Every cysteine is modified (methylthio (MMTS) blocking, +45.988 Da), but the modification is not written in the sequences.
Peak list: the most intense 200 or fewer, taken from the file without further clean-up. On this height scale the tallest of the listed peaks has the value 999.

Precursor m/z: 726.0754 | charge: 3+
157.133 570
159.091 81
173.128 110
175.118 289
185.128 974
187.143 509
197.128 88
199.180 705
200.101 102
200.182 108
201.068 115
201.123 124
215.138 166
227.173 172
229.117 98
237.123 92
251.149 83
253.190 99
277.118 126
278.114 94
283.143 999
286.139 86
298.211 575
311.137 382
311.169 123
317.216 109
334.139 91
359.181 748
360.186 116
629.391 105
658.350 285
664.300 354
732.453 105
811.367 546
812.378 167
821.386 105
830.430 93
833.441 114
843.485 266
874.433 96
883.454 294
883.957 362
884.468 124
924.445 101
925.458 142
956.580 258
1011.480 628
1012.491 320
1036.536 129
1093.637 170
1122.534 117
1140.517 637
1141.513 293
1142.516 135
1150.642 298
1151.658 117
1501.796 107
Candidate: IAIITYSTYGHIDVLAQAVK (very high, 99%)
Modified residues: none
Elemental formula: C101H162N24O29
Precursor mass error: +4.8 ppm
Matched intensity: 31%
Bond coverage: 10 of 19
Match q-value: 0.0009
Protein: Flavoprotein-like protein YCP4 (YCP4, P25349)
Residues: 4-23
Taxon: Saccharomyces cerevisiae
Measured neutral mass: 2175.204 Da
Peak labels: 317.216 is y3 | 629.391 is y6 | 843.485 is y8 | 956.580 is y9 | 1093.637 is y10 | 1150.642 is y11 | 1501.796 is y14 | 883.454 is y16^2+ | 185.128 is b2 | 298.211 is b3 | 874.433 is y16-H2O^2+ | 658.350 is b12-H2O^2+ | 157.133 is a2 | 883.957 is y16^2+ isotope

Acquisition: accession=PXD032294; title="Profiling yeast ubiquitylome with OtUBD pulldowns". The sample comes from Saccharomyces cerevisiae. Sample details: material: whole cell lysate, affinity pulldown eluate; medium: YPD; time: mid-exponential phase. The digesting enzyme was trypsin. Which instrument? Q Exactive.